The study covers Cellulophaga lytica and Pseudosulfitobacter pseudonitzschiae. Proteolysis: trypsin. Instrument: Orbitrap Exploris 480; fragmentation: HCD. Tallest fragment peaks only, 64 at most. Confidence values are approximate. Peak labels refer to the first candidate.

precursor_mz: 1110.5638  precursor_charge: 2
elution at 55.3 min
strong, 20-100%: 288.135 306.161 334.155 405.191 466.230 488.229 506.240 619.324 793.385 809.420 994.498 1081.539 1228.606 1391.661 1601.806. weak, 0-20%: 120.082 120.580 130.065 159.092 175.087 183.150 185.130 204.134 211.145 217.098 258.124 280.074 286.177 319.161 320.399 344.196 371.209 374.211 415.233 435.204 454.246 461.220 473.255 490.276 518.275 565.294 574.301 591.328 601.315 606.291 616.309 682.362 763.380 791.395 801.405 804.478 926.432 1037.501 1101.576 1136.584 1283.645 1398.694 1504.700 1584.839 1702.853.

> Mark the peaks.
204.134 is y2, 319.161 is y3, 466.230 is y4, 565.294 is y5, 809.420 is y7, 994.498 is y9, 1081.539 is y10, 1228.606 is y11, 1391.661 is y12, 1601.806 is y14, 801.405 is y14^2, 1702.853 is y15, 334.155 is b2, 405.191 is b3, 518.275 is b4, 619.324 is b5, 1283.645 is b11, 606.291 is y11-NH3^2, 601.315 is b5-H2O, 306.161 is a2, 591.328 is a5, 183.150 is int(PI-CO), 185.130 is int(AL), 211.145 is int(PI), 258.124 is int(WA), 286.177 is int(ALT), 344.196 is int(PFV), 371.209 is int(WAL), 120.082 is immonium F, 159.092 is immonium W

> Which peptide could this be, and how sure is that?
FWALTPIYFSGQPFVFDGK
Match probability: 0.99

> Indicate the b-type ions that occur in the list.
b2, b3, b4, b5 and b11.

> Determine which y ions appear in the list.
y2, y3, y4, y5, y7, y9, y10, y11, y12, y14 and y15.

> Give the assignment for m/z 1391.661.
m/z 1391.661 is assigned as y12, that is, the last 12 residues (YFSGQPFVFDGK), charge 1+.

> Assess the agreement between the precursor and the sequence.
Taking 1110.5619 as the calculated m/z, the error equals +1.7 ppm.